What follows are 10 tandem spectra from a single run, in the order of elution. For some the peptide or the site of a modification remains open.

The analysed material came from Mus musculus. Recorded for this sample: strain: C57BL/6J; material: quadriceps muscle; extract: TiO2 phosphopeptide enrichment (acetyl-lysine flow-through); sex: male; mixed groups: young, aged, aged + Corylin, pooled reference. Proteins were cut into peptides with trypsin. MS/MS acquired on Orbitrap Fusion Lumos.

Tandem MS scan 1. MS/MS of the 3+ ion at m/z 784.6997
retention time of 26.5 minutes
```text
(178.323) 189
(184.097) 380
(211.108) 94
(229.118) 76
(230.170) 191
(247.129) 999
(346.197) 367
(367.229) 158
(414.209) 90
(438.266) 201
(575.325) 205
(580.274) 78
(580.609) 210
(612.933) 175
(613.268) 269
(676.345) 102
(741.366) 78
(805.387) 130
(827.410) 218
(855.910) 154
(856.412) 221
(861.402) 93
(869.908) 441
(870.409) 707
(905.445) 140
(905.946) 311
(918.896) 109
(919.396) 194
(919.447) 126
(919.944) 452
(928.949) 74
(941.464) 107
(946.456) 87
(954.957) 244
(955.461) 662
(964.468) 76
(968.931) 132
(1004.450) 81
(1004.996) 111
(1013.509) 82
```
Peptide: unknown

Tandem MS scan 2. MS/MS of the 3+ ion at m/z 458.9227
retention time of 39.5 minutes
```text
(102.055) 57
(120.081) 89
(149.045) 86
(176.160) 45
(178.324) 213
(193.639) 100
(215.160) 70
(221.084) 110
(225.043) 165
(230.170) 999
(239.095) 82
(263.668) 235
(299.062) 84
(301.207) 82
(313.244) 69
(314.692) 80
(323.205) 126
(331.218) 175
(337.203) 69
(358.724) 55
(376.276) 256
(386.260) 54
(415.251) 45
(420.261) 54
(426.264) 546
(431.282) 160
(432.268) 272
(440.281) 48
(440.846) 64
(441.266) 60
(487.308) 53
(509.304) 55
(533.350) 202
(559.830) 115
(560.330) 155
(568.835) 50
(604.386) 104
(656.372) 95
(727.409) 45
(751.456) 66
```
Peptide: [TMT6plex]-ARS[Phospho]EFVK[TMT6plex] - low, 45% or another sequence or form - low, 55%
Peaks accounted for:
mz,ion
376.276,y1+
751.456,y4+
301.207,b1+
440.281,b2-NH3+
263.668,b3-H3PO4++
426.264,precursor-H3PO4+++
102.055,immonium E
120.081,immonium F
230.170,whole tag

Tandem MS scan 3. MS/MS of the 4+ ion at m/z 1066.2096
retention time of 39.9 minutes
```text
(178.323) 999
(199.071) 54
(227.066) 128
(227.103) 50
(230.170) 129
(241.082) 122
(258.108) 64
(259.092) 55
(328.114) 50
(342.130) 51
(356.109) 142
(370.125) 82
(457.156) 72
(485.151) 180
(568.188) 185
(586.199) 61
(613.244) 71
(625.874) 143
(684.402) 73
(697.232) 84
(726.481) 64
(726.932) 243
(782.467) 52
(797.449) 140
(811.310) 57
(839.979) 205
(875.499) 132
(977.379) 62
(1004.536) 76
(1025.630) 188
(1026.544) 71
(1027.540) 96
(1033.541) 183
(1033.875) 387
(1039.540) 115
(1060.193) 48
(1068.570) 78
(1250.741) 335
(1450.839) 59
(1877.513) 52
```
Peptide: unknown

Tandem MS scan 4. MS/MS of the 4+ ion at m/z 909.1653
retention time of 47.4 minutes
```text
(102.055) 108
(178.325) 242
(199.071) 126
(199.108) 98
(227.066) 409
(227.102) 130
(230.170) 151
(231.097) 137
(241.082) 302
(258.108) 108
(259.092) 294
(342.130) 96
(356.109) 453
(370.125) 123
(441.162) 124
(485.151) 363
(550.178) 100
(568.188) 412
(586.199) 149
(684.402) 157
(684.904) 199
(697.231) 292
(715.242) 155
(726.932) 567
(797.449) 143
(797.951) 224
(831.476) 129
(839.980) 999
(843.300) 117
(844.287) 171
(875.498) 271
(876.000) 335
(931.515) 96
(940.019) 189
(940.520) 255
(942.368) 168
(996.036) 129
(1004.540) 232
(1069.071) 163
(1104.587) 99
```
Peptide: not identified

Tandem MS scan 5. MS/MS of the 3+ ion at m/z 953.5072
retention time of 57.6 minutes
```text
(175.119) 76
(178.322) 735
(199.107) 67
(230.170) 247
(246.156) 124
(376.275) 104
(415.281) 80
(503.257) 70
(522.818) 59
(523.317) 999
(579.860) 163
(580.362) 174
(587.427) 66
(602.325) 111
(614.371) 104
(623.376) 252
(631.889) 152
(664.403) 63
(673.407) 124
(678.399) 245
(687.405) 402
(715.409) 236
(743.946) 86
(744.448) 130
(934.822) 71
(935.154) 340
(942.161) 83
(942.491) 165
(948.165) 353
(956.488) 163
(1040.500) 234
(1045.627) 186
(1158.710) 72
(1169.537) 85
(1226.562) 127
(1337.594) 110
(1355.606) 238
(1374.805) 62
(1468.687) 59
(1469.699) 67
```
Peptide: no peptide assigned

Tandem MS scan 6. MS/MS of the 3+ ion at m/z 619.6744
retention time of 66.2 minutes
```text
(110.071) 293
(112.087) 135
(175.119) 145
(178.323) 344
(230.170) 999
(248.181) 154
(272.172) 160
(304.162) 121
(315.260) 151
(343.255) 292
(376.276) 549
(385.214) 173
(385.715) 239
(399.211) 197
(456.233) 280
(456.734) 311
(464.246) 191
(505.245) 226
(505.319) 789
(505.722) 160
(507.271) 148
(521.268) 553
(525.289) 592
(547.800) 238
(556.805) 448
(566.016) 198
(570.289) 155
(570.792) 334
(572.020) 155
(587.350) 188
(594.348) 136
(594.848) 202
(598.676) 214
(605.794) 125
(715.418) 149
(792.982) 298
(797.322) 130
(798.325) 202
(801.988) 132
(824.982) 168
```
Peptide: no peptide assigned

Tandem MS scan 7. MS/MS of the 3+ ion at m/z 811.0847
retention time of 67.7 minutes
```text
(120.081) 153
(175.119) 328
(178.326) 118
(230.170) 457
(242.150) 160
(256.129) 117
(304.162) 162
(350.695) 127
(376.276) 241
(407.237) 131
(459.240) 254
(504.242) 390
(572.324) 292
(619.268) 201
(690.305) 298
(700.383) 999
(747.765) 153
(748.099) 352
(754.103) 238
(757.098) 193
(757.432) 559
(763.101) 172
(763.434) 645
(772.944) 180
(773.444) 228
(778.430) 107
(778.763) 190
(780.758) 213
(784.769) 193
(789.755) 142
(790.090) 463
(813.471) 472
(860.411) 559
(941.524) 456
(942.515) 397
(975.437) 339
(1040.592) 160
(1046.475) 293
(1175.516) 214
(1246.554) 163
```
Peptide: unknown

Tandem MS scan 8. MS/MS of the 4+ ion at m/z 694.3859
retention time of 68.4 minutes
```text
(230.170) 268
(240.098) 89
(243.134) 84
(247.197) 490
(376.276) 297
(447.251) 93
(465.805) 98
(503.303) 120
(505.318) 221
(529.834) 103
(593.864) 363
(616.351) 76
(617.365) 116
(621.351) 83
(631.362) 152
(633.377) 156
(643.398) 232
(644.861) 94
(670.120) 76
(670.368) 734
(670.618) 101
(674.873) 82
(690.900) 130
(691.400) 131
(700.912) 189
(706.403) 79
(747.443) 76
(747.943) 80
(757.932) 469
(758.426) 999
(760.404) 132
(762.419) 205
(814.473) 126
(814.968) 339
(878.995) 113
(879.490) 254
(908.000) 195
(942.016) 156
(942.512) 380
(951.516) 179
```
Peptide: unassigned

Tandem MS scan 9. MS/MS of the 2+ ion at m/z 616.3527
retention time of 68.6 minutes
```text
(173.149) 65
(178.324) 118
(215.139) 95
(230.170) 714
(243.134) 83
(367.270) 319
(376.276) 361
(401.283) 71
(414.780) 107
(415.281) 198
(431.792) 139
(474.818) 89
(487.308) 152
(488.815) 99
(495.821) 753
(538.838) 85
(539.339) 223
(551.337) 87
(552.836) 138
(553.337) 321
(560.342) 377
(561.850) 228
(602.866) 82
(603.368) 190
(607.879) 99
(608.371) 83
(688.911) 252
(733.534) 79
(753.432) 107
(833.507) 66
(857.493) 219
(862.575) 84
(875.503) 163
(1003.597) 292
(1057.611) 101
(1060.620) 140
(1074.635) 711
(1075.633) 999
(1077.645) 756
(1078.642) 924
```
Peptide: no reliable match

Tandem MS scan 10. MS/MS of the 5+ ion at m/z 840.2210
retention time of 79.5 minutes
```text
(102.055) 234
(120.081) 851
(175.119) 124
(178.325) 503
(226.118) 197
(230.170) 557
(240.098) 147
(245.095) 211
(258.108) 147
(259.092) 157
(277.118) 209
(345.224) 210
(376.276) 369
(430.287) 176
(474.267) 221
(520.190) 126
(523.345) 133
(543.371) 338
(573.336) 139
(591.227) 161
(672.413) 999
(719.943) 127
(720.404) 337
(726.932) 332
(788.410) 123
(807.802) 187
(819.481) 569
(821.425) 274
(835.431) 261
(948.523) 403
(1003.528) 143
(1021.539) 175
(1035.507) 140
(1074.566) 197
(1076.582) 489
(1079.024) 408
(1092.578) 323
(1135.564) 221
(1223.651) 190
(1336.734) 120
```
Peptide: none found